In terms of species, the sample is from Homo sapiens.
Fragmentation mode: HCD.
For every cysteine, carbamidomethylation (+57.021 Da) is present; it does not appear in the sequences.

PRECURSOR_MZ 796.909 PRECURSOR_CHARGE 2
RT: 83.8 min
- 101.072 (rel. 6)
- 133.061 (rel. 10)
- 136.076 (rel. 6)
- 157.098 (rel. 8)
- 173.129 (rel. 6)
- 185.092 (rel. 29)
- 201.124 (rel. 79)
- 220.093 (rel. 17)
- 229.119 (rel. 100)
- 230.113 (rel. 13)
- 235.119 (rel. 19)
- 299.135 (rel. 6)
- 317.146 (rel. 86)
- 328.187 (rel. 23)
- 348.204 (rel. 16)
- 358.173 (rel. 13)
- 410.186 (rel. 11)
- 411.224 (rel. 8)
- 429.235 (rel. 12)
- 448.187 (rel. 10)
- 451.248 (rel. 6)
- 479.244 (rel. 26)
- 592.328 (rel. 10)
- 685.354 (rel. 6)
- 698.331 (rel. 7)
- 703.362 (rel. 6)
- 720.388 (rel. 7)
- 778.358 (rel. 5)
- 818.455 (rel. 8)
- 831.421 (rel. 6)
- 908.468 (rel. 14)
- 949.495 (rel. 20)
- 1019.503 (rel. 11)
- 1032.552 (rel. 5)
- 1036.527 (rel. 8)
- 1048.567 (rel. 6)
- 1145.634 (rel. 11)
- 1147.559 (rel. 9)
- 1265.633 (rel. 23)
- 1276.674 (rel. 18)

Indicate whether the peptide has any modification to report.
No modifications to list.

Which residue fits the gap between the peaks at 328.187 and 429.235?
The gap amounts to 101.048; the matching residue is threonine (T) at residue mass 101.048.

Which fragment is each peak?
133.061 y1, 220.093 y2, 317.146 y3, 448.187 y4, 698.331 y6, 908.468 y8, 1036.527 y9, 1265.633 y11, 229.119 b2, 328.187 b3, 429.235 b4, 685.354 b6, 1032.552 b9, 1145.634 b10, 1276.674 b11, 299.135 y3-H2O, 778.358 y7-NH3, 1019.503 y9-NH3, 1147.559 y10-NH3, 411.224 b4-H2O, 201.124 a2, 157.098 int(PS-CO), 185.092 int(PS), 230.113 int(TQ), 235.119 int(PH), 348.204 int(LPH), 358.173 int(TQQ), 479.244 int(PHLM), 101.072 Imm-Q

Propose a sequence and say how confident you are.
  DLVTQQLPHLMPSN - 0.99

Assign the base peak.
The identity of the m/z 229.119 peak is b2: the first 2 residues (DL), charge 1+.

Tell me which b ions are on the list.
b2, b3, b4, b6, b9, b10 and b11.

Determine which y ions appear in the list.
y1, y2, y3, y4, y6, y8, y9 and y11.

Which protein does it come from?
Protein S100-A14 (S100A14, Q9HCY8), residues 48 to 61.